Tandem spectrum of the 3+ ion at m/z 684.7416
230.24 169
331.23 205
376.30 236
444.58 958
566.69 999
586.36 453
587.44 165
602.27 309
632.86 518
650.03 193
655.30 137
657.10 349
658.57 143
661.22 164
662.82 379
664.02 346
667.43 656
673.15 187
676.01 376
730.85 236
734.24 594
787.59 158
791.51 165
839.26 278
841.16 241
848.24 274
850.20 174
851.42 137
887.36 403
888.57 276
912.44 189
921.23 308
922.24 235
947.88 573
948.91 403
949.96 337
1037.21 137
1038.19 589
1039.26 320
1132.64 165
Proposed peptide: (tmt)-QLDTYAPFPGK(tmt)K(tmt)
Conf.: 99%
Elemental formula: C88[13C]12H157N18[15N]3O24
Theoretical neutral mass: 2051.2024 Da
Precursor mass error: +0.3 ppm
Explained intensity: 33%
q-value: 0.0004
Taxon: Homo sapiens
Measured neutral mass: 2051.203 Da
Residues whose order the peaks leave open: T4-Y5, P7-F8, P9-K11
Ions assigned:
y6++	566.69
y9++	734.24
b3	586.36
y4	887.36
y7++	602.27
b6	921.23
b11++ or y11-H2O++	839.26
y11++	848.24
y1	376.30
b5	850.20
b3 13C	587.44
y10++	791.51

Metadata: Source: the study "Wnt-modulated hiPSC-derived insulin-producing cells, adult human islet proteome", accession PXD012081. Organism(s): Homo sapiens. Proteolysis: trypsin. Instrument = Orbitrap Fusion; fragmentation = CID. Expect fragment mass errors of up to 0.5 m/z.